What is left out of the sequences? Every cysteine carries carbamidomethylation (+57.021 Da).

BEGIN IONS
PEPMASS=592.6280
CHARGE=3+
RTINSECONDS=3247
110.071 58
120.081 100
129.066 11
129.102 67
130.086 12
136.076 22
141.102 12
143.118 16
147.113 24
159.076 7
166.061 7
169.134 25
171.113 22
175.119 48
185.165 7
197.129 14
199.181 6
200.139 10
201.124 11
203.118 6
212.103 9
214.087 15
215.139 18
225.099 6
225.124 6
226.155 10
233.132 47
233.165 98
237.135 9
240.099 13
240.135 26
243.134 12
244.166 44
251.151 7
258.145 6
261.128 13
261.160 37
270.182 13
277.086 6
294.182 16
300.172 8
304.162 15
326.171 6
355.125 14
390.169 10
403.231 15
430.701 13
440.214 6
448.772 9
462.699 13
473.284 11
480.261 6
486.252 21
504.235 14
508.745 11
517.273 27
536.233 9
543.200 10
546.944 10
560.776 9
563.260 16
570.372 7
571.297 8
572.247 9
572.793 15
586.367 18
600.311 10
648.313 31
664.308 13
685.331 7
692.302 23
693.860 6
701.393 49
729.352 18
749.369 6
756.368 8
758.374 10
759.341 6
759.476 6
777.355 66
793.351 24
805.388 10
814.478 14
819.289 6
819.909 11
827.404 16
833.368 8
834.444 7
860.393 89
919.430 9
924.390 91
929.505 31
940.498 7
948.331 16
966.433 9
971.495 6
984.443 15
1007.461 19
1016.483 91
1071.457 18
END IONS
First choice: M(+15.99)LEIEKPNIECVER [firm, 99%]
Chemical formula: C74H126N20O26S2; Calculated mass: 1774.8594 Da; Precursor mass error: +1.6 ppm; Share of listed intensity explained: 20%; From protein: DNA-directed RNA polymerase subunit alpha (rpoA, A0A857DEH5); Position in protein: 1-14; Measured neutral mass: 1774.862 Da; Residues the ladder does not order: M1-L2, I4-E5
Marked peaks: y8 at 1016.483 | y1 at 175.119 | a2 at 233.132 | y5 at 692.302 | b8 2+ at 486.252 | y4 at 563.260 | y2 at 304.162 | y3 at 403.231 | y9 2+ at 572.793 | b2-CH4SO at 197.129 | b2 at 261.128 | y8 2+ at 508.745 | y12 2+ at 758.374 | y6 at 805.388 | b3 at 390.169 | y7 at 919.430 | parent-CH4SO 3+ at 571.297 | y11 2+ at 693.860 | b3-CH4SO at 326.171 | y12-H2O 2+ at 749.369 | b8 at 971.495
Looks chimeric with: LFM(+15.99)EMNVER, charge 2, m/z 592.78; its peaks: b2 at 261.160 | y4 at 517.273 | y5 at 648.313 | y6 at 777.355 | y7 at 924.390 | y8 at 1071.457

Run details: The origin of the sample is Dehalobacter restrictus. Protein cleavage by trypsin. Instrument = Orbitrap Exploris 480; fragmentation = HCD.